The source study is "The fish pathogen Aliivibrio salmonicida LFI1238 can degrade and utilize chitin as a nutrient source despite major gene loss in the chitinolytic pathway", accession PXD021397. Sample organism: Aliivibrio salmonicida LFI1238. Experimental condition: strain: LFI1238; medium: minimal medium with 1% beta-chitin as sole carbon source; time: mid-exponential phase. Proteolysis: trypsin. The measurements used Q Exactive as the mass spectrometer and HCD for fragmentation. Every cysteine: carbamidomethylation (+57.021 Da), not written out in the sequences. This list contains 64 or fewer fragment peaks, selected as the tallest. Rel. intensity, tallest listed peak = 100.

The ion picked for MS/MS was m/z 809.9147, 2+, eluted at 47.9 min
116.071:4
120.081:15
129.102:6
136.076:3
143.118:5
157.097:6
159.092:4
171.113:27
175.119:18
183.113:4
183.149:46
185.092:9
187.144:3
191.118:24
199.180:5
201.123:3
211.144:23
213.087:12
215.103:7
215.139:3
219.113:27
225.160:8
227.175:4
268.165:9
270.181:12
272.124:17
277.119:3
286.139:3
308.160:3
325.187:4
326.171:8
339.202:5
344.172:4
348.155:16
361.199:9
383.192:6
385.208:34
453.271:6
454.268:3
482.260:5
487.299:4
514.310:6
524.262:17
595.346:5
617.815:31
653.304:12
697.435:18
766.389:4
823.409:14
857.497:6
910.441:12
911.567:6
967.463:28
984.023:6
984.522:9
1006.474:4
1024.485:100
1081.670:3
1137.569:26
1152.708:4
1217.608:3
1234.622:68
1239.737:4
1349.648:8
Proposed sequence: LGVDPLGGSGIEYWR, almost certain
Backbone bonds with an ion: 13 of 14
From protein: Phosphoglucomutase (pgm, B6EHM4)
Position in protein: 231-245
Protein's organism: Aliivibrio salmonicida
Residues the ladder does not order: L1-G2
Explained peaks: 129.102 is int GV-CO, 136.076 is Y immonium, 143.118 is a2, 157.097 is int GV, 159.092 is W immonium, 171.113 is b2, 175.119 is y1, 183.149 is int PL-CO, 185.092 is int DP-CO, 211.144 is int PL, 213.087 is int DP, 215.103 is int VD, 268.165 is int PLG, 270.181 is b3, 272.124 is int GVD, 325.187 is int PLGG, 326.171 is int DPL, 344.172 is y2-NH3, 361.199 is y2, 383.192 is int DPLG, 385.208 is b4, 454.268 is a5, 482.260 is b5, 524.262 is y3, 595.346 is b6, 617.815 is y11²⁺, 653.304 is y4, 766.389 is y5, 823.409 is y6, 910.441 is y7, 967.463 is y8, 1006.474 is y9-H2O, 1024.485 is y9, 1137.569 is y10, 1234.622 is y11, 1349.648 is y12
Apparently also in the isolation window: AFELPAGYSDHSAGITIPIAAVAR, 3+, precursor 809.76. Ions: 219.113 is b2, 348.155 is b3, 487.299 is y5, 697.435 is y7, 911.567 is y9, 1081.670 is y11, 1152.708 is y12, 1239.737 is y13